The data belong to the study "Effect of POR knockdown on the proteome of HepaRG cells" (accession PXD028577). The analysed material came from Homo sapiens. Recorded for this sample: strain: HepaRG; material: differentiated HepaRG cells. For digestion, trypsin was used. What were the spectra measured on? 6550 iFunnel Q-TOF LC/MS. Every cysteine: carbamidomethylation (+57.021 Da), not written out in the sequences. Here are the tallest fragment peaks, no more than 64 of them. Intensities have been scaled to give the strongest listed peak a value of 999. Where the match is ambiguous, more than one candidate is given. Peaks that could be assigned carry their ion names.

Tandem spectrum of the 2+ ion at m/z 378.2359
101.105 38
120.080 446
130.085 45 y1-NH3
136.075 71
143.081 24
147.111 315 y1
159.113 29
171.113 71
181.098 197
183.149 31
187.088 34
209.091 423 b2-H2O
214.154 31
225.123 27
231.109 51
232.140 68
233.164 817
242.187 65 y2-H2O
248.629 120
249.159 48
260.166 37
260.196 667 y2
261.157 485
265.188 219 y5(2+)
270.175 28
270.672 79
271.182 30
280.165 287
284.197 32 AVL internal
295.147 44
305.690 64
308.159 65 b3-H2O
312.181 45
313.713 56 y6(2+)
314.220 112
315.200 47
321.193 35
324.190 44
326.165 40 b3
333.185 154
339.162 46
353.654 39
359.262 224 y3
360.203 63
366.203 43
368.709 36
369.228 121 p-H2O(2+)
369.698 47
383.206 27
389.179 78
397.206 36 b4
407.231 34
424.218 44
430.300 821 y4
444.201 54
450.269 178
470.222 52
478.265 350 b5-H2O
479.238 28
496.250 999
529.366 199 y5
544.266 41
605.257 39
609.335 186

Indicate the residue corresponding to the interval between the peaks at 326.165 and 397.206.
Spacing 71.041 -> alanine (A), residue mass 71.037.

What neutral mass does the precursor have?
754.457 Da, i.e. (m/z − 1.00728) × 2.

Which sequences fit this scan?
EPVAVLK
Confidence: 99%
Other contenders: none

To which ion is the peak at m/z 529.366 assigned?
The signal at m/z 529.366 corresponds to y5, namely the last 5 residues (VAVLK), charge 1+.